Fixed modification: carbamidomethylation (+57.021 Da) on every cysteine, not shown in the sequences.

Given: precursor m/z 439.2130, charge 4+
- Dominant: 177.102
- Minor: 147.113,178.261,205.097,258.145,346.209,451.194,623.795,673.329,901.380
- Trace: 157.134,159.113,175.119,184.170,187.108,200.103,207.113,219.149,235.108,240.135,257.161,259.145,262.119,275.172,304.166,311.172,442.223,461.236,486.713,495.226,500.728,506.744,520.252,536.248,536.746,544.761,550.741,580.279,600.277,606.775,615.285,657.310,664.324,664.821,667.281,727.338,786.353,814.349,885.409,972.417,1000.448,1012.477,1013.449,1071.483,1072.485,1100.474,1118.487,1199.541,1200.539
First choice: GFGFVSFERHEDAQK, 99%
Modified residues: none; Chemical formula: C79H112N22O24; Theoretical neutral mass: 1752.8220 Da; Precursor error: +0.5 ppm; Matched intensity: 71%; Bond coverage: 12 of 14
Interpreted peaks: 147.11 [y_1]; 159.11 [int VS-CO]; 177.10 [a_2]; 187.11 [int VS]; 200.10 [int AQ]; 205.10 [b_2]; 207.11 [int SF-CO]; 235.11 [int SF]; 257.16 [y_2-H2O]; 258.15 [y_2-NH3]; 262.12 [b_3]; 275.17 [y_2]; 304.17 [int GFV]; 346.21 [y_3]; 442.22 [y_7²⁺]; 461.24 [y_4]; 506.74 [y_8²⁺]; 520.25 [int SFER]; 580.28 [y_9²⁺]; 615.29 [y_10-NH3²⁺]; 623.80 [y_10²⁺]; 664.32 [y_11-H2O²⁺]; 664.82 [y_11-NH3²⁺]; 673.33 [y_11²⁺]; 727.34 [y_6]; 1012.48 [y_8]

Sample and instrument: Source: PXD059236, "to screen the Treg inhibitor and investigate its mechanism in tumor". The sample under study is from Homo sapiens. The study repurposes the cardiac glycoside Lanatoside C (Lac) as an inhibitor of the FOXP3/RUNX1 complex in regulatory T cells. Lac causes proteasomal degradation of RUNX1. To find the E3 ligase responsible, HEK293T cells expressing tagged RUNX1 were treated with MG132 and Lac, and RUNX1 immunoprecipitates (with IgG control) were analysed by IP-MS in three biological replicates. Experimental condition: strain: HEK293T expressing RUNX1-Clu-Myc; genotype: overexpression of RUNX1-Clu-Myc; treatment: MG132 then Lanatoside C; dose: MG132 5 µM; time: MG132 1 h, then Lanatoside C 6 h. The sample was digested using trypsin. The mass spectrometer used was Orbitrap Fusion Lumos, with HCD as the fragmentation method.